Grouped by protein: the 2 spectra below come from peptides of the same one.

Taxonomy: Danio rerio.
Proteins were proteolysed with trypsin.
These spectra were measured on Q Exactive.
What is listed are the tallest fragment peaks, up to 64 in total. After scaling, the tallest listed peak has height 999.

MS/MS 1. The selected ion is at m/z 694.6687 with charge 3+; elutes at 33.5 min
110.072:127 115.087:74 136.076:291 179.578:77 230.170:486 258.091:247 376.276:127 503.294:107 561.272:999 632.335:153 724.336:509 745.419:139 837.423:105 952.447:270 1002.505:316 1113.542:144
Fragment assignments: 136.076 = Imm-Y | 230.170 = tag ion | 258.091 = int PC(cam) | 503.294 = y4 | 561.272 = b3 | 632.335 = y5 | 724.336 = b4 | 745.419 = y6 | 837.423 = b5 | 952.447 = b6 | 1002.505 = y8 | 1113.542 = y9-NH3
Rank 1: (tmt)-TDDYLDQPC(cam)IETINR
Confidence: near certain, 99%

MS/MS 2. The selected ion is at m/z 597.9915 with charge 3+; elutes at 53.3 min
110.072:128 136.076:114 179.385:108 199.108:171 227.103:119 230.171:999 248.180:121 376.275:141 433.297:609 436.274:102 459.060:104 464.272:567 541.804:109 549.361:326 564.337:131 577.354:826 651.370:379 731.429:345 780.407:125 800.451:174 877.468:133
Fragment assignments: 199.108 = int PE-CO | 227.103 = int PE | 230.171 = tag ion | 376.275 = y1 | 433.297 = y2 | 436.274 = a2 | 464.272 = b2 | 549.361 = a3 | 564.337 = y3 | 577.354 = b3 | 651.370 = y4 | 731.429 = b5 | 780.407 = y5 | 800.451 = b6-H2O | 877.468 = y6
Rank 1: (tmt)-FSLPGSPPESMGK(tmt)
Confidence: near certain, 99%

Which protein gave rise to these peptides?
Rab GDP dissociation inhibitor (gdi2, Q7ZVL9).

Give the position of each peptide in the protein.
FSLPGSPPESMGK (56-68), TDDYLDQPCIETINR (194-208).

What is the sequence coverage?
That is 28 of 448 residues, so 6%.